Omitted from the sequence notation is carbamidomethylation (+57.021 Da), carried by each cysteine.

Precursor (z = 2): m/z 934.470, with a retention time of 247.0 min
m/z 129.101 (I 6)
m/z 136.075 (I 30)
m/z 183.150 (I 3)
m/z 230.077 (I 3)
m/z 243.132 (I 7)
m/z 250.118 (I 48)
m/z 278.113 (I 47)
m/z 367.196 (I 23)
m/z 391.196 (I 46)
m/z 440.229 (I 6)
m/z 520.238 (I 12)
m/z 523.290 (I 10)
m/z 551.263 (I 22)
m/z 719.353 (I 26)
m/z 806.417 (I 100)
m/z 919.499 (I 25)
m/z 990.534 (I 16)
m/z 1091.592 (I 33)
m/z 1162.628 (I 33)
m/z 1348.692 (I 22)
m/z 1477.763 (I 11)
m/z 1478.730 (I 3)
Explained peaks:
  129.101 y1-H2O
  136.075 Y immonium
  243.132 internal LE
  250.118 a2
  278.113 b2
  367.196 y3
  391.196 b3
  440.229 internal PWGV
  520.238 b4
  523.290 y5
  806.417 y7
  919.499 y8
  990.534 y9
  1091.592 y10
  1162.628 y11
  1348.692 y12
  1477.763 y13
Proposed peptide: NYLEWATALPWGVYGK
Probability correct: 99%
PTMs: none
Molecular formula: C91H126N20O23
Intensity explained: 89%
Source protein: Lon protease (lon-I, Q88MX5)
Position in protein: 328-343
Species: Pseudomonas putida
Precursor neutral mass: 1866.925 Da

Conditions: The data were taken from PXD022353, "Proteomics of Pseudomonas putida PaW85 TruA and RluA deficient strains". The sample comes from Pseudomonas putida KT2440. The sample: strain: PaW85 (KT2440 isogenic); material: whole cells; genotype: truA deletion; medium: M9 glucose + casamino acids; time: mid-log phase. Peptides were generated by digestion with trypsin. The peptides were measured on LTQ Orbitrap XL.